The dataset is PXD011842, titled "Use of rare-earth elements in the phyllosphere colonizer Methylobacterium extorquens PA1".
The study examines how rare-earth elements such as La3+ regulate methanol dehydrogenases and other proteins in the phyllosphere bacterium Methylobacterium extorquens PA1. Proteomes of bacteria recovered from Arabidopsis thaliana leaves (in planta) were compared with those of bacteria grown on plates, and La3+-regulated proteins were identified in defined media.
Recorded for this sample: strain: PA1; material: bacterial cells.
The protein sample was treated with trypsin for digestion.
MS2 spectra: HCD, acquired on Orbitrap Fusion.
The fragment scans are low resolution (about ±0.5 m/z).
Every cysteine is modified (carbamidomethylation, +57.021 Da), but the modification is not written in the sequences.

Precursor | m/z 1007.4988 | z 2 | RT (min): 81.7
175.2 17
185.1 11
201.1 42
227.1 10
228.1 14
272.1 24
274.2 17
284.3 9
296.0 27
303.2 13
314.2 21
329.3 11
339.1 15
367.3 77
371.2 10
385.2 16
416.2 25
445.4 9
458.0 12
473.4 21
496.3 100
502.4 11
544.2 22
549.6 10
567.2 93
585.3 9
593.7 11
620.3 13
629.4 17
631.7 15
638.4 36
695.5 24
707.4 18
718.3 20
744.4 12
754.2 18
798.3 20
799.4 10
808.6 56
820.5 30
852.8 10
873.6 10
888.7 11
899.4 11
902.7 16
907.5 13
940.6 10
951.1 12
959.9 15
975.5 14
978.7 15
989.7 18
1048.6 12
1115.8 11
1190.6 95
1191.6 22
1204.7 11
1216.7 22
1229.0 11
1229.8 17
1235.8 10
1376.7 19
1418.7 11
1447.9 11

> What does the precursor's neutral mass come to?
2012.983 Da, the result of (m/z minus 1.00728) times 2.

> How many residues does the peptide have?
Residues: 20.

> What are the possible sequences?
[Gln->pyro-Glu]-QALAEAAGEPDAVTYAGLQR
Match confidence: 0.99

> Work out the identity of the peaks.
175.2 is y1, 296.0 is b3, 303.2 is y2, 367.3 is b4, 416.2 is y3, 473.4 is y4, 496.3 is b5, 544.2 is y5, 567.2 is b6, 620.3 is b7-H2O, 638.4 is b7, 695.5 is b8, 707.4 is y6, 808.6 is y7, 907.5 is y8, 978.7 is y9, 1190.6 is y11, 1191.6 is y11 isotope, 1376.7 is y13, 1447.9 is y14

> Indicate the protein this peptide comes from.
Beta-ketoacyl-ACP synthase (KEC54_26085, A0AAX3WGY1), residues 120 to 139; the same sequence is also encoded elsewhere (other genes: 1).

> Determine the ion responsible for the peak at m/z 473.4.
The peak at m/z 473.4 is assigned to y4, which represents the last 4 residues (GLQR), charge 1+.

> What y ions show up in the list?
y1, y2, y3, y4, y5, y6, y7, y8, y9, y11, y13 and y14.